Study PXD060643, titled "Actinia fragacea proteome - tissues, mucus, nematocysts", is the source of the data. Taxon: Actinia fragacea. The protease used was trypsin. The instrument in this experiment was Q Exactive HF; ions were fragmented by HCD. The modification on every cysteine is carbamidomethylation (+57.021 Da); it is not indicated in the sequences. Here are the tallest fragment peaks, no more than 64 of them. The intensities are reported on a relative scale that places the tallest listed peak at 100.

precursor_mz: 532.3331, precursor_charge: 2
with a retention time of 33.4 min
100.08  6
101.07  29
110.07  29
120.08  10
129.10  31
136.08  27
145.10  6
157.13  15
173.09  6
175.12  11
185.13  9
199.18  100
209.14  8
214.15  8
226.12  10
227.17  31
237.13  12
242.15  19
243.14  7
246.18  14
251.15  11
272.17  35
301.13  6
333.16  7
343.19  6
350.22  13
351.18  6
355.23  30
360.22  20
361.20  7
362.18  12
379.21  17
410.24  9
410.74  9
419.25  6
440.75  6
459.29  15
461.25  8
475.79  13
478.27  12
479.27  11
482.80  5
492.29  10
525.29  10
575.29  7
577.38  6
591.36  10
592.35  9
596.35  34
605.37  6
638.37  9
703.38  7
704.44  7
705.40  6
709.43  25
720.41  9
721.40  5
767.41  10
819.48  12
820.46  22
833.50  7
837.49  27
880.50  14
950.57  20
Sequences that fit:
1) ILQIHVNKV (prob. 0.99)
Chemical formula: C49H86N14O12; Calculated monoisotopic mass: 1062.6550 Da; Error: -3.1 ppm; Intensity explained: 64%; Backbone bonds with an ion: 7 of 8; Protein: DELTA-actitoxin-Afr1c (A0A515MEN7); Position in protein: 171-179; Order not fixed by the main ion series: K8-V9
Ions assigned: {"y1-H2O": 100.08, "immonium Q": 101.07, "immonium H": 110.07, "a2": 199.18, "HV-CO internal": 209.14, "LQ-CO internal": 214.15, "b2": 227.17, "HV internal": 237.13, "LQ internal": 242.15, "NK internal": 243.14, "y2": 246.18, "IH internal": 251.15, "y3-NH3": 343.19, "IHV internal": 350.22, "HVN internal": 351.18, "b3": 355.23, "y3": 360.22, "QIH internal": 379.21, "y7-NH3 2+": 410.74, "y7 2+": 419.25, "y4": 459.29, "y8 2+": 475.79, "QIHV internal": 478.27, "HVNK internal": 479.27, "LQIH internal": 492.29, "a5": 577.38, "y5": 596.35, "b5": 605.37, "b6": 704.44, "y6": 709.43, "y7-NH3": 820.46, "y7": 837.49, "y8": 950.57}